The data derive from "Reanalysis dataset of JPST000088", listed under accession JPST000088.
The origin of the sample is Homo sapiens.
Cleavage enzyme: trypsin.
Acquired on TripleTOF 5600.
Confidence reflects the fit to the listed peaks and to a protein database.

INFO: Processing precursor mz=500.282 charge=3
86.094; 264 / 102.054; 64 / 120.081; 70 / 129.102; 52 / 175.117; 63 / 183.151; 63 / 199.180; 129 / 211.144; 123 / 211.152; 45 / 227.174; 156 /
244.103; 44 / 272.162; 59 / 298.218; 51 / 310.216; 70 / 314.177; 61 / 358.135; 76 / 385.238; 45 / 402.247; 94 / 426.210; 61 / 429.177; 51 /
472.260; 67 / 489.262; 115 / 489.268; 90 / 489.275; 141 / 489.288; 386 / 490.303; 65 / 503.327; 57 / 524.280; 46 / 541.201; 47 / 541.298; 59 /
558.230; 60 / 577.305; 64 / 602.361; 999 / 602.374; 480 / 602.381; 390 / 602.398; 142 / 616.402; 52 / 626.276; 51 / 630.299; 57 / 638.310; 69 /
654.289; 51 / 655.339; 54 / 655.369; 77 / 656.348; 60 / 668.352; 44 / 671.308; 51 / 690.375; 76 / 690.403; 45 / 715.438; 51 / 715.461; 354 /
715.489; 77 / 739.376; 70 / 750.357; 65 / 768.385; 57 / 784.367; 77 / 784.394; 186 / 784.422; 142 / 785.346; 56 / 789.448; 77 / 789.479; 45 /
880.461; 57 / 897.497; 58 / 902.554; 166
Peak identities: 602.361 y5 | 86.094 imm(L/I) | 784.394 b7 | 227.174 b2 | 489.275 y4 | 199.180 a2 | 402.247 y3 | 358.135 int. ENN | 638.310 b6-NH3 | 472.260 y4-NH3 | 102.054 imm(E) | 175.117 y1 | 541.298 b5 | 655.339 b6 | 715.438 y6 | 298.218 b3 | 524.280 b5-NH3
Candidate peptides: {"LLAENNEIISNIR": "99%"}
Modifications: none
Elemental formula: C64H111N19O22
Calculated monoisotopic mass: 1497.8151 Da
Precursor neutral mass: 1497.824 Da